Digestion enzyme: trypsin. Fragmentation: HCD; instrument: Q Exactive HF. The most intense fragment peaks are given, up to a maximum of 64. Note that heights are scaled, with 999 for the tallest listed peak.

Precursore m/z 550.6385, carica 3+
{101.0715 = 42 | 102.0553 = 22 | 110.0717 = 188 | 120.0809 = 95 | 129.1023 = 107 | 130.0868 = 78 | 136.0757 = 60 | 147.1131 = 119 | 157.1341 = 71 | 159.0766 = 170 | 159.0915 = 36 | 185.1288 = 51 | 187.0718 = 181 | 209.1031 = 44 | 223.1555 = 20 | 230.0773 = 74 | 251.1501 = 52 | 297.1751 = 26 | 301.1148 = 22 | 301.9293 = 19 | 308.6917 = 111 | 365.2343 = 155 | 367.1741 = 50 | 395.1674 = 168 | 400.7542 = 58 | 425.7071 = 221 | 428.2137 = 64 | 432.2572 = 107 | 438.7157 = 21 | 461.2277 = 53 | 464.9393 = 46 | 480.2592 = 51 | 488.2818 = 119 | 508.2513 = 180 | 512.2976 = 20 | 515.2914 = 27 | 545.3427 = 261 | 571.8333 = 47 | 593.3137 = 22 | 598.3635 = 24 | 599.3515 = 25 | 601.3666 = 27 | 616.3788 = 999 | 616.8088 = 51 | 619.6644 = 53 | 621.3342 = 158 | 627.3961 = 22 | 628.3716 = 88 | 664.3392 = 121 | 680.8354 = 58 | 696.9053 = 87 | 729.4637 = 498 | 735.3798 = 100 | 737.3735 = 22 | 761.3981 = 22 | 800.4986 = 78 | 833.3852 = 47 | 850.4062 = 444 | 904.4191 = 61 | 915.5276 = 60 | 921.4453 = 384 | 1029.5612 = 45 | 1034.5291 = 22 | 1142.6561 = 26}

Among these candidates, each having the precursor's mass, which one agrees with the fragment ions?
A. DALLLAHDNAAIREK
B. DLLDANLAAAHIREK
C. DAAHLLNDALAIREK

DAAHLLNDALAIREK, listed as C. Matching b and y ions: 7 for A, 3 for B and 26 for C.

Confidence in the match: 99%
Matched peaks: 616.3788 (y5) | 729.4637 (y6) | 850.4062 (b8) | 921.4453 (b9) | 545.3427 (y4) | 425.7071 (b8++) | 110.0717 (immonium H) | 187.0718 (b2) | 508.2513 (b5) | 159.0766 (a2) | 395.1674 (b4) | 621.3342 (b6) | 365.2343 (y6++) | 147.1131 (y1) | 308.6917 (y5++) | 129.1023 (y1-H2O) | 432.2572 (y3) | 735.3798 (b7) | 628.3716 (y11++) | 696.9053 (y12++) | 130.0868 (y1-NH3) | 800.4986 (y7) | 230.0773 (int ND) | 157.1341 (int AL-CO) | 904.4191 (b9-NH3) | 915.5276 (y8) | 400.7542 (y7++) | 461.2277 (b9++) | 251.1501 (int HL) | 185.1288 (int AL) | 480.2592 (a5) | 367.1741 (a4) | 571.8333 (y10++) | 833.3852 (b8-NH3) | 464.9393 (y12+++) | 1029.5612 (y9) | 209.1031 (int AH) | 515.2914 (y9++) | 1142.6561 (y10) | 599.3515 (y5-NH3) | 598.3635 (y5-H2O) | 301.1148 (int NDA) | 102.0553 (immonium E) | 1034.5291 (b10) | 223.1555 (int HL-CO) | 512.2976 (y14+++)